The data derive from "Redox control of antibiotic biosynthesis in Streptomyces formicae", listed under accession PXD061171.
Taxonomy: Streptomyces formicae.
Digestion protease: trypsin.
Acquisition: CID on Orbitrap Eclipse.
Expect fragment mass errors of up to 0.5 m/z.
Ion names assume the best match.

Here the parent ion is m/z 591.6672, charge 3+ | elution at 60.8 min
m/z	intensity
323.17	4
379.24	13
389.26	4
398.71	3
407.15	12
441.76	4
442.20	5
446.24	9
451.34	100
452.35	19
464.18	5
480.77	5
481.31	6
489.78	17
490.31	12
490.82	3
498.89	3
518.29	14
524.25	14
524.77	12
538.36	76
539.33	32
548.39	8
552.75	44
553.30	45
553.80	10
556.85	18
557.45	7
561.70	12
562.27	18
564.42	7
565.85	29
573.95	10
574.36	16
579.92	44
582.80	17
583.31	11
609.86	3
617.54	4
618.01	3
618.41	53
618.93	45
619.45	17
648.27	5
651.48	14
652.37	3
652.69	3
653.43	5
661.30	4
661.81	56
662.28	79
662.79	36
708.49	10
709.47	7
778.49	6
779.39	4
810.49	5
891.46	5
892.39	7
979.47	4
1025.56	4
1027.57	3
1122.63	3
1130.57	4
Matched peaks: 441.76 [y6 2+]; 446.24 [b6 2+]; 451.34 [y1]; 452.35 [y1 13C]; 524.25 [b8-H2O 2+]; 538.36 [y2]; 539.33 [y2 13C]; 552.75 [b9-H2O 2+]; 562.27 [b9 2+]; 564.42 [a3]; 574.36 [b3-H2O]; 618.41 [b10 2+]; 651.48 [y3]; 652.37 [y3 13C]; 662.28 [b11 2+]; 708.49 [y4]; 891.46 [b6]; 1122.63 [b9]
Assignment: (tmtpro)-ADTGELSSGLSK(tmtpro)
Posterior probability: 99%
Other contenders: nothing close
Modifications: a TMTpro tag on the N-terminus and a TMTpro tag on K12
Precursor mass error: -0.9 ppm
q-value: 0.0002
Protein match: Putative RNA polymerase sigma factor (KY5_5390, A0A291QFS2)
Location: 217-228
Protein's organism: Streptomyces formicae
Order not shown by the fragments: A1-L6